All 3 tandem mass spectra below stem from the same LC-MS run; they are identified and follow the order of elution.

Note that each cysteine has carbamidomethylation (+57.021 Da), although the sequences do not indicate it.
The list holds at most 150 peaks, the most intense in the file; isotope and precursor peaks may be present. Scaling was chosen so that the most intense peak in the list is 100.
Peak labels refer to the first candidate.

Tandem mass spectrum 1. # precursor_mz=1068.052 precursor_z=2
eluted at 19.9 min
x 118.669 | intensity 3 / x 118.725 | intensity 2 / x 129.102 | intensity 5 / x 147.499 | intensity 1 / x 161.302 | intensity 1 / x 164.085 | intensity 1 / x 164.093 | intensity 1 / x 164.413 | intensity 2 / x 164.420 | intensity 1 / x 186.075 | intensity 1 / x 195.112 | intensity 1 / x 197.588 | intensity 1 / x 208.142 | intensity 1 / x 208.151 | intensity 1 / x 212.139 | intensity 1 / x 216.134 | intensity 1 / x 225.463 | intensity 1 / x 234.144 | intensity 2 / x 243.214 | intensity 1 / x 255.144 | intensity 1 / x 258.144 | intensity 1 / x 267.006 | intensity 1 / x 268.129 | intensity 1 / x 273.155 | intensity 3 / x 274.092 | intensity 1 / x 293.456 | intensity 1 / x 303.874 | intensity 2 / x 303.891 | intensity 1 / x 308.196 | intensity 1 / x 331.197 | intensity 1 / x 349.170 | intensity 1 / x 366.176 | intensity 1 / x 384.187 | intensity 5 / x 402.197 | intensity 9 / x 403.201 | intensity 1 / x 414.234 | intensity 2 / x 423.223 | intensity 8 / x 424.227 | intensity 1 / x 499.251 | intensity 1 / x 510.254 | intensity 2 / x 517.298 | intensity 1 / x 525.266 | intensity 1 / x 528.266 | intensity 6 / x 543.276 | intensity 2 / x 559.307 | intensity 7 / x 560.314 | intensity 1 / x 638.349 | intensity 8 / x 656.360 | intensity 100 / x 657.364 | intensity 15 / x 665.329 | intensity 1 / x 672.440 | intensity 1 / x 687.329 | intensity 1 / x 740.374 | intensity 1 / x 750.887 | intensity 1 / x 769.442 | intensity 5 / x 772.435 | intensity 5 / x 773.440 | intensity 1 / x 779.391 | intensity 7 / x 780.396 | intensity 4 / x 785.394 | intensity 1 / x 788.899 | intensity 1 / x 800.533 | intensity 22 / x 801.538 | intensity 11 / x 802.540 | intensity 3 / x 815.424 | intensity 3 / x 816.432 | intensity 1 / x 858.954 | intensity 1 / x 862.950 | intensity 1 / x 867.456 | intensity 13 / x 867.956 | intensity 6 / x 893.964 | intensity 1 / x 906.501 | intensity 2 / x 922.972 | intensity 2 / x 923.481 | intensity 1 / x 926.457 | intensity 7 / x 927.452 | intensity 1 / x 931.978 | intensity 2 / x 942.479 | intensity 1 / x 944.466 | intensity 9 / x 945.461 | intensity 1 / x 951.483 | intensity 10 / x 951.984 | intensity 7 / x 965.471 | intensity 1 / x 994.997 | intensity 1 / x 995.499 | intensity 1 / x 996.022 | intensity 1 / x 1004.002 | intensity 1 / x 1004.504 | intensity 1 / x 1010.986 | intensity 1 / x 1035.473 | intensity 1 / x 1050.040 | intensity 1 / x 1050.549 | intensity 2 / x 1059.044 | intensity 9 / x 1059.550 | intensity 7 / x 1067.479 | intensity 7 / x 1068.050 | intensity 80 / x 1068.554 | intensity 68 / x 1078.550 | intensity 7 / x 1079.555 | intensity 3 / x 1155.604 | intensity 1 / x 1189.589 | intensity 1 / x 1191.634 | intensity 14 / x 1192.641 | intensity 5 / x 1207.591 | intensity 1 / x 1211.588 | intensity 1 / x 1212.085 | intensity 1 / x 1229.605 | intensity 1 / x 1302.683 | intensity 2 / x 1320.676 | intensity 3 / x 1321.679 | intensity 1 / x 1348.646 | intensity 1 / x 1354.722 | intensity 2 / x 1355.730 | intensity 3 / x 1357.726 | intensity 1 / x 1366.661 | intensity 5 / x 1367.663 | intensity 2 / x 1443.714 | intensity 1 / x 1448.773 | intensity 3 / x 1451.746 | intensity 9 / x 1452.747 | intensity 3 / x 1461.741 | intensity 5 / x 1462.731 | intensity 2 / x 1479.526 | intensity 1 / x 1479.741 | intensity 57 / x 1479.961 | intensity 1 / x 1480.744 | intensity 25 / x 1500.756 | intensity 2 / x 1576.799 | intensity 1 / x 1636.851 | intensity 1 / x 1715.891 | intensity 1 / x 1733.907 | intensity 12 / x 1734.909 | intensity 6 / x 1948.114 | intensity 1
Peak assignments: 234.144 y(2), 349.170 y(3), 559.307 y(5), 656.360 y(6), 769.442 y(7), 906.501 y(8), 1191.634 y(11), 1320.676 y(12), 1448.773 y(13), 1636.851 y(15), 1733.907 y(16), 867.456 y(16)++, 931.978 y(17)++, 996.022 y(18)++, 273.155 b(3), 402.197 b(4), 499.251 b(5), 687.329 b(7), 815.424 b(8), 944.466 b(9), 1229.605 b(12), 1366.661 b(13), 1479.741 b(14), 740.374 b(14)++, 1576.799 b(15), 788.899 b(15)++, 893.964 b(17)++, 951.483 b(18)++, 994.997 b(19)++, 129.102 y(1)-H2O, 216.134 y(2)-H2O, 638.349 y(6)-H2O, 1715.891 y(16)-H2O, 922.972 y(17)-H2O++, 255.144 b(3)-H2O, 384.187 b(4)-H2O, 926.457 b(9)-H2O, 1211.588 b(12)-H2O, 1348.646 b(13)-H2O, 1461.741 b(14)-H2O, 942.479 b(18)-H2O++, 1451.746 a(14), 1059.044 p-H2O++, 1068.050 p++, 195.112 int(PP), 258.144 int(KE), 308.196 int(IPP), 414.234 int(PSTK), 423.223 int(PPLD), 510.254 int(PPLDS), 543.276 int(PSTKE), 403.201 b(4) 13C, 424.227 int(PPLD) 13C, 560.314 y(5) 13C, 657.364 y(6) 13C, 816.432 b(8) 13C, 867.956 y(16)++ 13C, 923.481 y(17)-H2O++ 13C, 951.984 b(18)++ 13C, 995.499 b(19)++ 13C, 1059.550 p-H2O++ 13C, 1068.554 p++ 13C, 1192.641 y(11) 13C, 1321.679 y(12) 13C, 1367.663 b(13) 13C, 1452.747 a(14) 13C, 1480.744 b(14) 13C, 1734.909 y(16) 13C
ID: GSKEPSTKEPSTHIPPLDSK - 0.99
Elemental formula: C92H151N25O33
Bond coverage: 14 of 19
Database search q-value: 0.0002
Neutral mass: 2134.089 Da

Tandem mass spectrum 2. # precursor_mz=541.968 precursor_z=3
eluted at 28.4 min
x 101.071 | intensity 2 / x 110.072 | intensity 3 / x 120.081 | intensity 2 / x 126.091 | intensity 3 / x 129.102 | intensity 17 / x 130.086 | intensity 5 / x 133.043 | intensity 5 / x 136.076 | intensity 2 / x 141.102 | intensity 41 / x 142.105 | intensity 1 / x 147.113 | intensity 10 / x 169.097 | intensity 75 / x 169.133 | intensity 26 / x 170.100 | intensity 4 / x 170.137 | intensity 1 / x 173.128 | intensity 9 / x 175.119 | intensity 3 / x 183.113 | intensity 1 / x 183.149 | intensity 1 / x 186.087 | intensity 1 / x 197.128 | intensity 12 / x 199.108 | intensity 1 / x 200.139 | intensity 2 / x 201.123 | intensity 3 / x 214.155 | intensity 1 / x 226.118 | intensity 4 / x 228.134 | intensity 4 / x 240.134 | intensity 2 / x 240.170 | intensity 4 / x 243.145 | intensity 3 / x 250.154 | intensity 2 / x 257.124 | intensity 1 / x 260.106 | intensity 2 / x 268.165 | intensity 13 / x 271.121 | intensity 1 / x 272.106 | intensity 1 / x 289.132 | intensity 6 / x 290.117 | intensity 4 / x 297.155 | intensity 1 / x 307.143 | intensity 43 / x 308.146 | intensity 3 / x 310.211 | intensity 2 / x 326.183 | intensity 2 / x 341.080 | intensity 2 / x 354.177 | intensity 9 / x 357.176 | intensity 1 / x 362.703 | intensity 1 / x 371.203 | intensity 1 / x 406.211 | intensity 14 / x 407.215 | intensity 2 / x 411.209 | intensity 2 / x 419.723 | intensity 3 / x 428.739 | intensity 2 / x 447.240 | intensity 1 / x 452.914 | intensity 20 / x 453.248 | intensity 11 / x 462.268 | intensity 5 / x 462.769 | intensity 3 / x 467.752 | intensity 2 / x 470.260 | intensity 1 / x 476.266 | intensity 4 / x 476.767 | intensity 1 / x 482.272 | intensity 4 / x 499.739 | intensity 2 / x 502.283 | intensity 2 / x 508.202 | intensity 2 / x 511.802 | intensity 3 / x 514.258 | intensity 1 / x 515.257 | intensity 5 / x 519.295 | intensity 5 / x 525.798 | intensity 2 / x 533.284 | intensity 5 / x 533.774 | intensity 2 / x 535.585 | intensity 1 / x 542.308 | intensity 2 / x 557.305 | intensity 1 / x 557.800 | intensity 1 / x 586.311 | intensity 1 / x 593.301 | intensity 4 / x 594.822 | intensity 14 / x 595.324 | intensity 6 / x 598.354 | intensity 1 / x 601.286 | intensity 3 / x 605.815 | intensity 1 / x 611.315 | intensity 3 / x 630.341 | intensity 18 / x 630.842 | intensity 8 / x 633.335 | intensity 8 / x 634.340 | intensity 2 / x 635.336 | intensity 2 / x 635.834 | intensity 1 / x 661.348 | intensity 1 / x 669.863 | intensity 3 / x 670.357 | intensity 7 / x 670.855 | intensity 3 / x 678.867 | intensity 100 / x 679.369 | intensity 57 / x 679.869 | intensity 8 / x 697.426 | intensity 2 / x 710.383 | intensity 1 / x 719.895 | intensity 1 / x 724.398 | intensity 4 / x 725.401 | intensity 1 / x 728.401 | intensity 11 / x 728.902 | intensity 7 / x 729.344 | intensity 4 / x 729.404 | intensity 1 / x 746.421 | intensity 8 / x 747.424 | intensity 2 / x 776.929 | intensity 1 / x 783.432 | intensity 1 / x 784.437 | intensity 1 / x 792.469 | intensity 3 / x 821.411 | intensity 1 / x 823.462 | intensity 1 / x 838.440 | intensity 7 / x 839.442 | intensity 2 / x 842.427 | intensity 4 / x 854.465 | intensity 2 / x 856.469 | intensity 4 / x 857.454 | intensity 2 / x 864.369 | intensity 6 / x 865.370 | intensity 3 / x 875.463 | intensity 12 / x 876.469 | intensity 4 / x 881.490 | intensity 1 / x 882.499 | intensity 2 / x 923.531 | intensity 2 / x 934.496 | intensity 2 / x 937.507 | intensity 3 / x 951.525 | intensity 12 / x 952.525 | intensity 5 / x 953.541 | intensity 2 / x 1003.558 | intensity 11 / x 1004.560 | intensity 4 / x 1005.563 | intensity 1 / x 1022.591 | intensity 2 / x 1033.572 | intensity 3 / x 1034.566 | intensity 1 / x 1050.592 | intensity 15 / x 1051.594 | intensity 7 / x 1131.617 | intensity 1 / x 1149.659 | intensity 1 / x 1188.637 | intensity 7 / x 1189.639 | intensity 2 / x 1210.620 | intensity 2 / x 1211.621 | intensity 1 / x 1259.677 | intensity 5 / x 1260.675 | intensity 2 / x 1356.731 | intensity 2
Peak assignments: 147.113 y(1), 307.143 y(2), 406.211 y(3), 519.295 y(4), 633.335 y(5), 746.421 y(6), 875.463 y(7), 1003.558 y(8), 502.283 y(8)++, 1131.617 y(9), 1188.637 y(10), 594.822 y(10)++, 1259.677 y(11), 630.341 y(11)++, 1356.731 y(12), 678.867 y(12)++, 452.914 y(12)+++, 728.401 y(13)++, 776.929 y(14)++, 169.097 b(2), 268.165 b(3), 129.102 y(1)-H2O, 130.086 y(1)-NH3, 289.132 y(2)-H2O, 290.117 y(2)-NH3, 857.454 y(7)-H2O, 557.305 y(9)-H2O++, 557.800 y(9)-NH3++, 586.311 y(10)-NH3++, 669.863 y(12)-H2O++, 670.357 y(12)-NH3++, 719.895 y(13)-NH3++, 250.154 b(3)-H2O, 141.102 a(2), 240.170 a(3), 169.133 int(PV-CO), 186.087 int(GQ), 197.128 int(PV), 200.139 int(LN-CO), 226.118 int(PAG), 228.134 int(LN), 257.124 int(AGQ), 260.106 int(VC), 354.177 int(PAGQ), 357.176 int(ELN), 470.260 int(ELNI), 482.272 int(PAGQK), 611.315 int(PAGQKE), 101.071 imm. Q, 133.043 imm. C(cam), 142.105 a(2) 13C, 170.100 b(2) 13C, 170.137 int(PV-CO) 13C, 308.146 y(2) 13C, 407.215 y(3) 13C, 453.248 y(12)+++ 13C, 595.324 y(10)++ 13C, 630.842 y(11)++ 13C, 634.340 y(5) 13C, 670.855 y(12)-NH3++ 13C, 679.369 y(12)++ 13C, 679.869 y(12)++ 13C2, 728.902 y(13)++ 13C, 729.404 y(13)++ 13C2, 747.424 y(6) 13C, 876.469 y(7) 13C, 1004.560 y(8) 13C, 1005.563 y(8) 13C2, 1189.639 y(10) 13C, 1260.675 y(11) 13C
ID: APVPAGQKELNIVCK - 0.99
Elemental formula: C71H122N20O21S
Bond coverage: 14 of 14
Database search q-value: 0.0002
Neutral mass: 1622.882 Da

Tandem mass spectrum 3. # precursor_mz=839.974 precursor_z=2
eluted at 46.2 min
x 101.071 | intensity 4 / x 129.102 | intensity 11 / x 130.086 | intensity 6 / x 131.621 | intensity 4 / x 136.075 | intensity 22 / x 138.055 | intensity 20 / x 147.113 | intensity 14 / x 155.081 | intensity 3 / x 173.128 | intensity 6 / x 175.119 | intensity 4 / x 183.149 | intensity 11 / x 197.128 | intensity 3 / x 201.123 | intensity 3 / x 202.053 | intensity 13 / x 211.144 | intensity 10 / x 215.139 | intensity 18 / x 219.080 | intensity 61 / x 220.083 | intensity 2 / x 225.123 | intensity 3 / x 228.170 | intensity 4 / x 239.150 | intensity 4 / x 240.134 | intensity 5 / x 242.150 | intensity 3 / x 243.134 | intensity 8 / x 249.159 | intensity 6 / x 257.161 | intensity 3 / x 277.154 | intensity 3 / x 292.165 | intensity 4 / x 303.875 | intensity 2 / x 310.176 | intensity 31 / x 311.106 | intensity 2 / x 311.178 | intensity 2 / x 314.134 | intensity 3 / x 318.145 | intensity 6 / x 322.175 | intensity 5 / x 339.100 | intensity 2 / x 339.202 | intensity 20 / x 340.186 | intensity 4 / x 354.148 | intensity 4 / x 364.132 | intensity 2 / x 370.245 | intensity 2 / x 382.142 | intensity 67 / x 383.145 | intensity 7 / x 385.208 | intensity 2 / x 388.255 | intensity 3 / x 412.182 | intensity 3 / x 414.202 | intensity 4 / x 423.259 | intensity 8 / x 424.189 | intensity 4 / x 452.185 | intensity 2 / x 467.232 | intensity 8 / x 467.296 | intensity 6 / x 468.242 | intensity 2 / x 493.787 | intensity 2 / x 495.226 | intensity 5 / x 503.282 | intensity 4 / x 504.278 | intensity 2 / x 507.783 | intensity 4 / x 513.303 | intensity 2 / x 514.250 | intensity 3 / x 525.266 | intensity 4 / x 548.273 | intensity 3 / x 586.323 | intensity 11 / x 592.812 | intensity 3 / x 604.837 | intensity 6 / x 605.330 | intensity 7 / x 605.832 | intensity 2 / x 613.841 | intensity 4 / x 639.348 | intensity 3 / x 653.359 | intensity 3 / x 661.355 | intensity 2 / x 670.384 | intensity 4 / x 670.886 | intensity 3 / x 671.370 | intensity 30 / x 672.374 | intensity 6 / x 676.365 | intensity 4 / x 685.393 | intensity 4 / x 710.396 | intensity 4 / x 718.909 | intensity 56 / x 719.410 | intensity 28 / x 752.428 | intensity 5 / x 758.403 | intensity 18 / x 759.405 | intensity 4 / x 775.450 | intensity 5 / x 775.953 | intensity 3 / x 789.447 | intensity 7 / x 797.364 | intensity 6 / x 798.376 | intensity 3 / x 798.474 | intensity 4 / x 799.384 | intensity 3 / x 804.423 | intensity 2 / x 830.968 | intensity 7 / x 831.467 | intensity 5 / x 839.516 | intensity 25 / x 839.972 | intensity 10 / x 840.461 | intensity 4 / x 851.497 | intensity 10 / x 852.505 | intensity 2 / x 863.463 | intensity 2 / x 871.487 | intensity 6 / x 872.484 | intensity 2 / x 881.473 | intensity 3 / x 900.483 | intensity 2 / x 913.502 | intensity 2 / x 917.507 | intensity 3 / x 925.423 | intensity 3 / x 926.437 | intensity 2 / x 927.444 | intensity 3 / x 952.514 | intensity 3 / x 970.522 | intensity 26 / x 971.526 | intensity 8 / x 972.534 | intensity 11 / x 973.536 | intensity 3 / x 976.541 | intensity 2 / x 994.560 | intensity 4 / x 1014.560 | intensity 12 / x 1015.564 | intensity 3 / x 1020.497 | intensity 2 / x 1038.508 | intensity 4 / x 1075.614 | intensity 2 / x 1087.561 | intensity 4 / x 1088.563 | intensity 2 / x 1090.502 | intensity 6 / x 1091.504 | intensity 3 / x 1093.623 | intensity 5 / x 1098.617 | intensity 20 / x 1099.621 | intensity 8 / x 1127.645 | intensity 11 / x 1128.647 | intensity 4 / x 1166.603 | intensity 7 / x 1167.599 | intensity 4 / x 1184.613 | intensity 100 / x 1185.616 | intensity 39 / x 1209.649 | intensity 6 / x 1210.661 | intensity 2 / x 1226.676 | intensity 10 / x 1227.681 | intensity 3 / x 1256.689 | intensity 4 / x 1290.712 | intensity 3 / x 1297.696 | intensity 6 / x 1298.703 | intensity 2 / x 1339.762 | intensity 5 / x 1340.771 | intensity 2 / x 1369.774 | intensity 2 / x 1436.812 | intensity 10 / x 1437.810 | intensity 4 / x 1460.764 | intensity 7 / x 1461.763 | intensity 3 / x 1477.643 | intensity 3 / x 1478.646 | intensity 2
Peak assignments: 147.113 y(1), 310.176 y(2), 423.259 y(3), 586.323 y(4), 685.393 y(5), 798.474 y(6), 913.502 y(7), 970.522 y(8), 1098.617 y(9), 1226.676 y(10), 613.841 y(10)++, 1339.762 y(11), 670.384 y(11)++, 1436.812 y(12), 718.909 y(12)++, 775.450 y(13)++, 243.134 b(2), 340.186 b(3), 881.473 b(8), 994.560 b(9), 1093.623 b(10), 1256.689 b(11), 1369.774 b(12), 129.102 y(1)-H2O, 130.086 y(1)-NH3, 292.165 y(2)-H2O, 952.514 y(8)-H2O, 1209.649 y(10)-NH3, 604.837 y(10)-H2O++, 605.330 y(10)-NH3++, 710.396 y(12)-NH3++, 225.123 b(2)-H2O, 322.175 b(3)-H2O, 863.463 b(8)-H2O, 976.541 b(9)-H2O, 1075.614 b(10)-H2O, 758.403 b(13)-NH3++, 215.139 a(2), 830.968 p-H2O++, 839.972 p++, 339.202 int(PLQ), 370.245 int(LQK), 385.208 int(GDIV), 467.296 int(PLQK), 639.348 int(PLQKGD), 101.071 imm. Q, 136.075 imm. Y, 311.178 y(2) 13C, 605.832 y(10)-NH3++ 13C, 670.886 y(11)++ 13C, 719.410 y(12)++ 13C, 775.953 y(13)++ 13C, 831.467 p-H2O++ 13C, 971.526 y(8) 13C, 1099.621 y(9) 13C, 1210.661 y(10)-NH3 13C, 1227.681 y(10) 13C, 1340.771 y(11) 13C, 1437.810 y(12) 13C
ID: ELPLQKGDIVYIYK - 0.99
Elemental formula: C80H127N17O22
Bond coverage: 13 of 13
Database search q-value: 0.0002
Neutral mass: 1677.933 Da
Likely interfering peptide: AM(ox)YLPDTLSPADQLK [z=2] - 219.080 b(2), 382.142 b(3), 388.255 y(3), 495.226 b(4), 503.282 y(4), 671.370 y(6), 871.487 y(8), 972.534 y(9), 1087.561 y(10), 1184.613 y(11), 1297.696 y(12), 1460.764 y(13)

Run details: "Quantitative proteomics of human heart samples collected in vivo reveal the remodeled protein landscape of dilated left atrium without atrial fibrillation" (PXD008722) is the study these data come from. Sample source (organism): Homo sapiens. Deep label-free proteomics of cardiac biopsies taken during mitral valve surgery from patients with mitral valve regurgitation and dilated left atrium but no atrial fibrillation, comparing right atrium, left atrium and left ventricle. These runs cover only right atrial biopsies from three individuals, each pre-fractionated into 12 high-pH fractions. Sample details: material: right atrium biopsy; clinical group: mitral valve regurgitation; fraction: 1. The enzyme used for digestion was trypsin. Precursors were fragmented using HCD; instrument: Q Exactive.